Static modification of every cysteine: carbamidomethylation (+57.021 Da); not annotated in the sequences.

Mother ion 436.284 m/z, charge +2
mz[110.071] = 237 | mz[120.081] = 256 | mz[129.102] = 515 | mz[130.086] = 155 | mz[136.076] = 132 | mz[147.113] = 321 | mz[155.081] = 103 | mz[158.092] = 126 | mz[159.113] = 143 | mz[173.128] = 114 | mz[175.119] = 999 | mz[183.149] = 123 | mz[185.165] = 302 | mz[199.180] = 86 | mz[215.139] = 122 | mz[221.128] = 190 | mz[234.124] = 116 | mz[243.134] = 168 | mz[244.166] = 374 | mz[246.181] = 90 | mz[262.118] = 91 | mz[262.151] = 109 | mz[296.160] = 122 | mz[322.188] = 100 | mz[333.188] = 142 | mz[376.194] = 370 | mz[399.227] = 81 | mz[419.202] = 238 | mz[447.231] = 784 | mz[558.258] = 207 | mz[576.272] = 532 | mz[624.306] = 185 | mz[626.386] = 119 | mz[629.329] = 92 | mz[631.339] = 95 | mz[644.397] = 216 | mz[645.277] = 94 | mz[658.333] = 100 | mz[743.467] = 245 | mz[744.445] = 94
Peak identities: 147.113 y1 +K, 246.181 y2 +V, 644.397 y6, 743.467 y7 +V, 626.386 b6, 129.102 y1-18, 130.086 y1-17
Candidate peptides: {"KVEIGVVK": "probable, 90%"}
Theoretical neutral mass: 870.5539 Da; Taxon: Bos taurus; Measured neutral mass: 870.553 Da

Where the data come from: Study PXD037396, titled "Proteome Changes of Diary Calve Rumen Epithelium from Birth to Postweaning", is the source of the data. Sample from Bos taurus. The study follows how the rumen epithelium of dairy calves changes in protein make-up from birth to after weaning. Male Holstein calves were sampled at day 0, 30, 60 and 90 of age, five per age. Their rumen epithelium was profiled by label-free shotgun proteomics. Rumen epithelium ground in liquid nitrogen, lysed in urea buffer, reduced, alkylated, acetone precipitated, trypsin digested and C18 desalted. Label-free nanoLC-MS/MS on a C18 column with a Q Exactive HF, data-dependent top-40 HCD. Experimental condition: strain: Holstein; material: rumen epithelium. For digestion, trypsin was used. The instrument in this experiment was Q Exactive HF; ions were fragmented by HCD.